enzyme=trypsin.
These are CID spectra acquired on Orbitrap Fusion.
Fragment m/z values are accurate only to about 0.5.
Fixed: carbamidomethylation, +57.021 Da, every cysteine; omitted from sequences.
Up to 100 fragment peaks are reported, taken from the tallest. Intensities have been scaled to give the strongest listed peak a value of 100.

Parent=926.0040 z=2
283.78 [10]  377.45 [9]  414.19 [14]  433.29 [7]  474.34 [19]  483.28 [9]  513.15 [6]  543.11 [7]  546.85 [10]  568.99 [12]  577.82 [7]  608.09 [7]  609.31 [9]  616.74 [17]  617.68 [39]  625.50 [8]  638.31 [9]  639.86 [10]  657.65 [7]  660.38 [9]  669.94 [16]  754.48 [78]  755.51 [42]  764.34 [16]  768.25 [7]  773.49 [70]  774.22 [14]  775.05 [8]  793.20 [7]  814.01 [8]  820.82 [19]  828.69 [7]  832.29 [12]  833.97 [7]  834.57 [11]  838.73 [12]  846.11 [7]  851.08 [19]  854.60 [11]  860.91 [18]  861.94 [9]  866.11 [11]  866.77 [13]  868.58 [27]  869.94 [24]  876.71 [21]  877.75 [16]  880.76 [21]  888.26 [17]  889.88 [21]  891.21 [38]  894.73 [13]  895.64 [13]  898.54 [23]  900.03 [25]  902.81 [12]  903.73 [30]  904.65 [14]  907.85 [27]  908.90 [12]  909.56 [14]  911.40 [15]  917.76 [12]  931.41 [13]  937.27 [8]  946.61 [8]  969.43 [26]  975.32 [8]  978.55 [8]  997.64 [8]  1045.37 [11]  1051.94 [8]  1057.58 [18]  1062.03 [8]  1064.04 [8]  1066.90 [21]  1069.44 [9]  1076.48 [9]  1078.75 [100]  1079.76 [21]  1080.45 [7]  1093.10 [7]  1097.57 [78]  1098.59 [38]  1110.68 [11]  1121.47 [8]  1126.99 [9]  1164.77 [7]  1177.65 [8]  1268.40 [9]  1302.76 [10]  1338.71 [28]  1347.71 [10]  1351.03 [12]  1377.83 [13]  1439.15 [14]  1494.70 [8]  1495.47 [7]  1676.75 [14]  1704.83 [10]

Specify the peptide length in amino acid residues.
Number of residues: 18.

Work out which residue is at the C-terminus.
K = lysine.

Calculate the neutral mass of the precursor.
Computed: 1849.993 Da. Method: (m/z − 1.00728) × 2.

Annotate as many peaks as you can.
y4 = 414.19; y7 +GSV = 657.65; y8 +P = 754.48; y11 +PVQ = 1078.75; y14 +GIE = 1377.83; b4 = 474.34; b7 +GIE = 773.49; b9 +PV = 969.43; b10 +Q = 1097.57; b13 +PGS = 1338.71; b15 +VG = 1494.70; b17 +PL = 1704.83; y13-18 = 1302.76; b10-17 = 1080.45; b11-17 = 1177.65; y8 iso1 = 755.51; y11 iso1 = 1079.76; b10 iso1 = 1098.59

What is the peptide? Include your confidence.
MARDGIEPVQPGSVGPLK
Confidence in the match: 0.99

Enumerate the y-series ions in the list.
y4, y7, y8, y11 and y14.

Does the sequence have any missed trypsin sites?
1: after R3.